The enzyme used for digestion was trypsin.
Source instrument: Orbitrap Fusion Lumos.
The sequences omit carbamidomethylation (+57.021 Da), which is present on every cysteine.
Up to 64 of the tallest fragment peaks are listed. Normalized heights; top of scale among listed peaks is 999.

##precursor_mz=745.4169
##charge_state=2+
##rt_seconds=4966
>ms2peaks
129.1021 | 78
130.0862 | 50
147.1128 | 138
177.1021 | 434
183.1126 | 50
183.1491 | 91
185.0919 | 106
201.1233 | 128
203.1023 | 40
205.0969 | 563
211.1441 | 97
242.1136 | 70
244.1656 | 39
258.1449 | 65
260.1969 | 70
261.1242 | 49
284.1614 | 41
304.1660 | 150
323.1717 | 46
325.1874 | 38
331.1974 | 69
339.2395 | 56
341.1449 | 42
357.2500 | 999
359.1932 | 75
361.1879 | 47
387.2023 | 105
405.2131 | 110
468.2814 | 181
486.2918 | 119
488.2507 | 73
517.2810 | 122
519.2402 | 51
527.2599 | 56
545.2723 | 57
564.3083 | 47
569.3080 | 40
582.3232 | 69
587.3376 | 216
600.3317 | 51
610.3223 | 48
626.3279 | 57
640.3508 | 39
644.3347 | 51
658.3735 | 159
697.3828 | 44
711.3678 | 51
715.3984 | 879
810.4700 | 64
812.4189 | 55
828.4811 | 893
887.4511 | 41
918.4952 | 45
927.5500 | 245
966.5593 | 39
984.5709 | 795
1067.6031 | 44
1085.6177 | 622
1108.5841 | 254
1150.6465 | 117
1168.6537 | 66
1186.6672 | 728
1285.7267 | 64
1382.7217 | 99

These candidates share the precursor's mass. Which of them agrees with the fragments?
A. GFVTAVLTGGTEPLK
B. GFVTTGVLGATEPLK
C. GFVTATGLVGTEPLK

GFVTTGVLGATEPLK (B). Series b and y, matched ions: 11 for A, 16 for B and 11 for C.

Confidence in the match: 99%
Annotation: 129.10 = y1-H2O, 130.09 = y1-NH3, 147.11 = y1, 177.10 = a2, 183.11 = internal VT-H2O, 183.15 = internal PL-CO, 185.09 = internal TT-H2O, 201.12 = internal VT, 203.10 = internal TT, 205.10 = b2, 211.14 = internal PL, 258.14 = internal TGV, 260.20 = y2, 304.17 = b3, 339.24 = y3-H2O, 357.25 = y3, 359.19 = internal VTTG, 387.20 = b4-H2O, 405.21 = b4, 468.28 = y4-H2O, 486.29 = y4, 488.25 = b5-H2O, 545.27 = b6-H2O, 587.34 = y5, 644.33 = b7-H2O, 658.37 = y6, 697.38 = y7-H2O, 715.40 = y7, 810.47 = y8-H2O, 828.48 = y8, 927.55 = y9, 966.56 = y10-H2O, 984.57 = y10, 1067.60 = y11-H2O, 1085.62 = y11, 1168.65 = y12-H2O, 1186.67 = y12, 1285.73 = y13